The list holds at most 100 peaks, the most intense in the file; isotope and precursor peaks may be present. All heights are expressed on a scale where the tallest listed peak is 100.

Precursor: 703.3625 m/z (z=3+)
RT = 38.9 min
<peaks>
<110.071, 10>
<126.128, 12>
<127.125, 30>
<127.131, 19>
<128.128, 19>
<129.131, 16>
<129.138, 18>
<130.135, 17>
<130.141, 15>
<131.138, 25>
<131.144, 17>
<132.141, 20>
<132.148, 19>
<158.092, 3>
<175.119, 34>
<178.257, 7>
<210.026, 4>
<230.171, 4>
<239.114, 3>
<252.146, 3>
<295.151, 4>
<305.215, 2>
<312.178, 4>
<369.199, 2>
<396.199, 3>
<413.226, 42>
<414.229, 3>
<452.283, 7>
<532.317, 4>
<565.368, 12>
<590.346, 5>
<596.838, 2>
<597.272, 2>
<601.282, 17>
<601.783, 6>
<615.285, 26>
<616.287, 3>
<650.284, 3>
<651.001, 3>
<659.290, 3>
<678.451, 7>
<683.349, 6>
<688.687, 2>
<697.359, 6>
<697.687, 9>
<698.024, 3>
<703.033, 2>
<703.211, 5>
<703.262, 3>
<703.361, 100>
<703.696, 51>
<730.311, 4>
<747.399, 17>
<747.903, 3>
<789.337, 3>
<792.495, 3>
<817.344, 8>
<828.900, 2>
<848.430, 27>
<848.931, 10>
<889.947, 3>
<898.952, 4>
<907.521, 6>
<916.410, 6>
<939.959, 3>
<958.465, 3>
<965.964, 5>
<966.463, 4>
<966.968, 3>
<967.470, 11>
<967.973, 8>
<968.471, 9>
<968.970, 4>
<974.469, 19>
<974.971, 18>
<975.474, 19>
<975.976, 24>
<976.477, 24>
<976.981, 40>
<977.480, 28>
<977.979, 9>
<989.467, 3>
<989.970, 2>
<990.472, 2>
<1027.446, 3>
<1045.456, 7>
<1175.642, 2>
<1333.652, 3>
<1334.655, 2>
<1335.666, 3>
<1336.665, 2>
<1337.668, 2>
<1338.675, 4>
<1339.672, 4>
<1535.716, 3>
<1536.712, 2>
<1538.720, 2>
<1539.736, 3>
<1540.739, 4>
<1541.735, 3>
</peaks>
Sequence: [TMTpro]-FIINDREVSDSDTHR (firm)
Precursor error: +1.8 ppm
Share of listed intensity explained: 68%
Cleavages seen: 13 of 14
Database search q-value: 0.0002
From protein: Myomesin 2 (Myom2, Q14BI5)
Protein's organism: Mus musculus
Neutral mass: 2107.066 Da
Residues whose order the peaks leave open: S11-D12
Interpreted peaks: y1 +R 175.119, y2 +H 312.178, y3 +T 413.226, y5 +SD 615.285, y6 +D 730.311, y7 +S 817.344, y8 +V 916.410, y9 +E 1045.456, y10++ +R 601.282, y14++ 828.900, b1 +[TMTpro]-F 452.283, b2 +I 565.368, b3 +I 678.451, b4 +N 792.495, b5 +D 907.521, b6++ +R 532.317, b7++ +E 596.838, b10++ +VSD 747.399, b12++ +SD 848.430, b13++ +T 898.952, y1-NH3 158.092, y2-NH3 295.151, y3-NH3 396.199, y5-H2O 597.272, y9-H2O 1027.446, y11-NH3++ 650.284, b7-NH3 1175.642, b13-H2O++ 889.947, precursor-H2O+++ 697.359, precursor-NH3+++ 697.687, precursor+++ 703.361, internal-TH 239.114, imm(H) 110.071, whole tag 305.215, reporter ion 126.128, reporter ion 127.125, reporter ion 127.131, reporter ion 128.128, reporter ion 129.131, reporter ion 129.138, reporter ion 130.135, reporter ion 130.141, reporter ion 131.138, reporter ion 131.144, reporter ion 132.141, reporter ion 132.148, y3 M+1 414.229, y10++ M+1 601.783, y5 M+1 616.287, precursor-NH3+++ M+1 698.024, precursor+++ M+1 703.696, b10++ M+1 747.903, b12++ M+1 848.931

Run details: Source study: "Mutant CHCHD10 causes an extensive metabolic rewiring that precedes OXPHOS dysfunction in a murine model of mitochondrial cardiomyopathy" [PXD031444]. The biological material was derived from Mus musculus. Recorded for this sample: material: heart. Proteins were subjected to digestion with trypsin. Mass spectrometer: Orbitrap Fusion Lumos. Fragmentation method: HCD.